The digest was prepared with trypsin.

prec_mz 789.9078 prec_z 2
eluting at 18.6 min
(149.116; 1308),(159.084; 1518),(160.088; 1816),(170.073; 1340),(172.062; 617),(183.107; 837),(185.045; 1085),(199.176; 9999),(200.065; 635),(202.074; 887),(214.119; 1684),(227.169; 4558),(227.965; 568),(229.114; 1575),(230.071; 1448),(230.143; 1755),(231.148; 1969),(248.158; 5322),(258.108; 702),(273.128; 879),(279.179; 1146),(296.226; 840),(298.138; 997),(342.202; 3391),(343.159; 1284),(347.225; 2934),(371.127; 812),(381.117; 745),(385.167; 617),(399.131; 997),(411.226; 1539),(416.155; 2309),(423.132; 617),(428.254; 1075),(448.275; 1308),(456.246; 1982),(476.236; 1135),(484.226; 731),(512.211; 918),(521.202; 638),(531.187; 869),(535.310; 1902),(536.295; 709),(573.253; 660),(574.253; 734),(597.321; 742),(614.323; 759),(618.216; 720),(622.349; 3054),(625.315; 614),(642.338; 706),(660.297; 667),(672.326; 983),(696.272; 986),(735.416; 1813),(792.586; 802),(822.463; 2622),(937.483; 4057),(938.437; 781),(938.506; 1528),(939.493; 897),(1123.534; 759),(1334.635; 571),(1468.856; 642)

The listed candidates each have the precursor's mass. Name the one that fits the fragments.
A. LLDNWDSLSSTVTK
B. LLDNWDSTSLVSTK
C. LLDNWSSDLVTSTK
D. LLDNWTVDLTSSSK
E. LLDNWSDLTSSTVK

A, which is LLDNWDSLSSTVTK.

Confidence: high, 99%
Ions assigned:
  248.158 y2
  347.225 y3
  448.275 y4
  535.310 y5
  622.349 y6
  735.416 y7
  822.463 y8
  937.483 y9
  342.202 b3
  456.246 b4
  1334.635 y12-18
  343.159 internal LDN
  416.155 internal DNW
  531.187 internal DNWD